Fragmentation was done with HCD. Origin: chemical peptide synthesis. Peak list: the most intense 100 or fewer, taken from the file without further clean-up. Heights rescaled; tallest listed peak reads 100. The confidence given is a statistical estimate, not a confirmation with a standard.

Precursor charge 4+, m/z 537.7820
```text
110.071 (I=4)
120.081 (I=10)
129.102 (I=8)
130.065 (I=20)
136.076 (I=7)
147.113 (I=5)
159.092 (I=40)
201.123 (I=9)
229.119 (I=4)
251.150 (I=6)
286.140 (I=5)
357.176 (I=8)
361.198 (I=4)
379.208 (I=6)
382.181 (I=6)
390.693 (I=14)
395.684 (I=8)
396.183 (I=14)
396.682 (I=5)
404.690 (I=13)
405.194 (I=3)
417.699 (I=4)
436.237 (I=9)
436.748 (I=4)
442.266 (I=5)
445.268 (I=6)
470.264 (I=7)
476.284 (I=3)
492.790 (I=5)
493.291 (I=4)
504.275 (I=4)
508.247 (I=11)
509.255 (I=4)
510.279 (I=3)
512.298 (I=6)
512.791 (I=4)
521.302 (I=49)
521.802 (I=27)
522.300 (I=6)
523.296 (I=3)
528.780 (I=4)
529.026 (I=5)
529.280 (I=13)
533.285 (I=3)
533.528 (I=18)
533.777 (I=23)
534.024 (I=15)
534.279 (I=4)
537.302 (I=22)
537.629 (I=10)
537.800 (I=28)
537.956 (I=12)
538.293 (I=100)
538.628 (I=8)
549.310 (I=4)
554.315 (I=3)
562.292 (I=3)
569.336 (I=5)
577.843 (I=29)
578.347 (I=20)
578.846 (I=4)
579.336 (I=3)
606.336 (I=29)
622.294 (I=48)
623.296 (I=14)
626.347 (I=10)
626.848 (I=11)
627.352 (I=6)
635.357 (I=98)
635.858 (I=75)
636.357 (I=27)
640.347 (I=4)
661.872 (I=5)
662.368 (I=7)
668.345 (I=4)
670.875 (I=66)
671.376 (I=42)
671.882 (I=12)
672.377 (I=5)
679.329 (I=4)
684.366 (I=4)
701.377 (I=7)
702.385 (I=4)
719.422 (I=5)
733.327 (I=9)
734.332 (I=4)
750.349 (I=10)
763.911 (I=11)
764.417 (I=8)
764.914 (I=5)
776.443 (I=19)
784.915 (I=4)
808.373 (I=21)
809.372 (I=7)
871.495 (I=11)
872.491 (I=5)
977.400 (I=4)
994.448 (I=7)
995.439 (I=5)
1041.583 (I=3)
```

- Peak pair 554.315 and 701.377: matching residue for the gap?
  Delta = 147.062; match: phenylalanine (F) (residue mass 147.068).

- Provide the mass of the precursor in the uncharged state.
  Neutral mass = 4 × (m/z − 1.00728) = 2147.099 Da.

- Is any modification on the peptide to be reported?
  No reportable modification.

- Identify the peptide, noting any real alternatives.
  HLQENWADIGLGIFNRHK (prob. 99%)

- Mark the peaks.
  y11++ 635.36, y11++ iso1 635.86, y12++ 670.88, y9++ 521.30, b5+ 622.29, y12++ iso1 671.38, W immonium 159.09, y10++ 577.84, y11++ iso2 636.36, y9++ iso1 521.80, prec-NH3++++ iso1 533.78, b6+ 808.37, y10++ iso1 578.35, prec-NH3++++ 533.53, prec-NH3++++ iso2 534.02, b5+ iso1 623.30, b6++ 404.69, y12++ iso2 671.88, y7+ 871.50, y11-NH3++ 626.85, y13++ 763.91, b4+ 508.25, y11-H2O++ 626.35, F immonium 120.08, internal-DI-CO 201.12, internal-ADIG 357.18, y13++ iso1 764.42, y1-H2O+ 129.10, b6-H2O++ 395.68, b6+ iso1 809.37, y5+ 701.38, y12-NH3++ 662.37, b3+ 379.21, y11-NH3++ iso1 627.35, b2+ 251.15, y9++ iso2 522.30, y1+ 147.11, internal-DIG 286.14, y8++ 492.79, y7+ iso1 872.49, y12-H2O++ 661.87, y13++ iso2 764.91, y12++ iso3 672.38, y8++ iso1 493.29, y9-NH3++ 512.79, prec-NH3++++ iso3 534.28, b3-H2O+ 361.20, y5+ iso1 702.39, H immonium 110.07, internal-DI 229.12, b4+ iso1 509.26, y10++ iso2 578.85, prec-H2O++++ 533.29, y4+ 554.32, b6++ iso1 405.19